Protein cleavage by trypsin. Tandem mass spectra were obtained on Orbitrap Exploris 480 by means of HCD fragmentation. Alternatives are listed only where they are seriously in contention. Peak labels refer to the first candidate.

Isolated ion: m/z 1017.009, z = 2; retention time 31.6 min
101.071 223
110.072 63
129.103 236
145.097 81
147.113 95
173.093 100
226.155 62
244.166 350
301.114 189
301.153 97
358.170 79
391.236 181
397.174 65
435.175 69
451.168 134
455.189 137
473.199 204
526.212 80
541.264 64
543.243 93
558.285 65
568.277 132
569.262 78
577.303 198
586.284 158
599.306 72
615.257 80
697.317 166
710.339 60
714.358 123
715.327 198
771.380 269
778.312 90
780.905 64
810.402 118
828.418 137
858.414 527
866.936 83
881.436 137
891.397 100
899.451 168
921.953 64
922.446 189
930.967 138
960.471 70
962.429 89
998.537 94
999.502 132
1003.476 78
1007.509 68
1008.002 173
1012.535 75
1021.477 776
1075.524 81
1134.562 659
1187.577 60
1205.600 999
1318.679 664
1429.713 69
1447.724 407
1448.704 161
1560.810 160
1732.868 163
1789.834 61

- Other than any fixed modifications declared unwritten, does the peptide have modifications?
  No, none.

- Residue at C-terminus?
  Lysine [K].

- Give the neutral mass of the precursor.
  By the relation M = (m/z − 1.00728) × 2, M is 2032.003 Da.

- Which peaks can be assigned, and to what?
  101.071: imm(Q), 110.072: imm(H), 129.103: y1-H2O, 145.097: a2, 147.113: y1, 173.093: b2, 226.155: y2-H2O, 244.166: y2, 301.114: int(QGD), 301.153: b3, 358.170: b4, 391.236: y3, 455.189: b5-H2O, 473.199: b5, 568.277: b6-H2O, 569.262: b6-NH3, 577.303: y5, 586.284: b6, 697.317: b7-H2O, 714.358: y6, 715.327: b7, 771.380: y7, 780.905: y14^2, 810.402: b8-H2O, 828.418: b8, 858.414: y8, 866.936: y16^2, 881.436: b9-H2O, 899.451: b9, 921.953: y17-H2O^2, 922.446: y17-NH3^2, 930.967: y17^2, 1003.476: y9-H2O, 1008.002: p-H2O^2, 1012.535: b10, 1021.477: y9, 1134.562: y10, 1187.577: y11-H2O, 1205.600: y11, 1318.679: y12, 1429.713: y13-H2O, 1447.724: y13, 1560.810: y14, 1732.868: y16, 1789.834: b17

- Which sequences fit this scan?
  TAQGDLELALYSGHGEFPK
Probability correct: 0.99

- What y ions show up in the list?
  y1, y2, y3, y5, y6, y7, y8, y9, y10, y11, y12, y13, y14, y16 and y17.

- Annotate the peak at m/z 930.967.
  Ion y17^2 is the peak at m/z 930.967: the last 17 residues (QGDLELALYSGHGEFPK), charge 2+.

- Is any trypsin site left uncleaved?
  Count: 0.